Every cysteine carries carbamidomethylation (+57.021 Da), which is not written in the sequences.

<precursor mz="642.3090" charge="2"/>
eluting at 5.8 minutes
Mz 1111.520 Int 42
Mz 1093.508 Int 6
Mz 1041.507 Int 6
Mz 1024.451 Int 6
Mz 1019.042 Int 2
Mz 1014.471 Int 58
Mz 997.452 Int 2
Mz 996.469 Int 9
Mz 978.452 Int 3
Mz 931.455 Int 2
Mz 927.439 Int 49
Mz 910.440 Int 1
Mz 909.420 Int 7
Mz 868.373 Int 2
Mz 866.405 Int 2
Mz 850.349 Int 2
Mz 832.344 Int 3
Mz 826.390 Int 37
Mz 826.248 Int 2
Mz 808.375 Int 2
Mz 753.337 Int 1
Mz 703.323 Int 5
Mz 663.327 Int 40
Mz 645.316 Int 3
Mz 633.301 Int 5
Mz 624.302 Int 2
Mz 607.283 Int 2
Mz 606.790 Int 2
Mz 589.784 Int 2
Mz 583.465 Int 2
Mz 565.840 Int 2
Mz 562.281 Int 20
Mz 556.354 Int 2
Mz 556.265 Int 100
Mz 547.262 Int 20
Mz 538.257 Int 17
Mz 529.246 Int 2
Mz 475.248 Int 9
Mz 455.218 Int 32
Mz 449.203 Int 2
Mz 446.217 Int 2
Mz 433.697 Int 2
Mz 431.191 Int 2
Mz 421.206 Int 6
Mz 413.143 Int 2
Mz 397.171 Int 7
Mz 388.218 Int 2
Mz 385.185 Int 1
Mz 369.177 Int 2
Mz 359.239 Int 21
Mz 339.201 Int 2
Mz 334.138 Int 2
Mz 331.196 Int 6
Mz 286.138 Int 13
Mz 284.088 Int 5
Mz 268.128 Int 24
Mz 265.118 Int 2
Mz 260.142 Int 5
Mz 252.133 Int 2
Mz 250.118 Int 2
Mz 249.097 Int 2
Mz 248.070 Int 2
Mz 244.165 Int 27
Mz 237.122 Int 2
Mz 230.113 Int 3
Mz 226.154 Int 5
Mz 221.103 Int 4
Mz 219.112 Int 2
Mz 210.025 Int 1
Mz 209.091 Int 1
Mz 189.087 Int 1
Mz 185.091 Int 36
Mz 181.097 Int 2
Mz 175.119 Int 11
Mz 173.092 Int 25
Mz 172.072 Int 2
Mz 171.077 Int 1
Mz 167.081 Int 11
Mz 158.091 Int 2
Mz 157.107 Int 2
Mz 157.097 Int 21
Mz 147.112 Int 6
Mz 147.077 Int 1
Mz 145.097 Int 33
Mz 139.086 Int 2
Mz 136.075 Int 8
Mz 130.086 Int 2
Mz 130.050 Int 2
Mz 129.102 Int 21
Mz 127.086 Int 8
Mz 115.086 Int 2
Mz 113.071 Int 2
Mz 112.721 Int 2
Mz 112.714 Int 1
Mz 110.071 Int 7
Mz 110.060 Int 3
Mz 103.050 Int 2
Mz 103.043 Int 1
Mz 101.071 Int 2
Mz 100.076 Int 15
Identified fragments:
147.112,y1
244.165,y2
331.196,y3
388.218,y4
475.248,y5
562.281,y6
663.327,y7
826.390,y8
927.439,y9
1014.471,y10
1111.520,y11
556.265,y11^2
606.790,y12^2
173.092,b2
129.102,y1-H2O
130.086,y1-NH3
226.154,y2-H2O
645.316,y7-H2O
808.375,y8-H2O
909.420,y9-H2O
455.218,y9-H2O^2
996.469,y10-H2O
997.452,y10-NH3
1093.508,y11-H2O
547.262,y11-H2O^2
252.133,b3-H2O
145.097,a2
633.301,parent-H2O^2
157.097,int PS-CO
167.081,int PS-H2O
171.077,int ST-H2O
185.091,int PS
189.087,int ST
237.122,int TY-CO
265.118,int TY
268.128,int TPS-H2O
286.138,int TPS
449.203,int PSTY
136.075,Imm-Y
Plausible peptides:
  ATPSTYTSSGSPK (0.99)
Mods: none
Chemical formula: C54H86N14O22
Error: -0.5 ppm
Intensity explained: 77%
Bonds covered: 12 of 12
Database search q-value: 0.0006
Organism: Dictyostelium discoideum
Observed mass: 1282.603 Da

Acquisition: The study covers Dictyostelium discoideum and Salmonella enterica subsp. enterica serovar Typhimurium str. 14028S. The sample: fraction: gel slice 2. Enzymatic digestion was performed using trypsin. The measurements used Q Exactive as the mass spectrometer and HCD for fragmentation.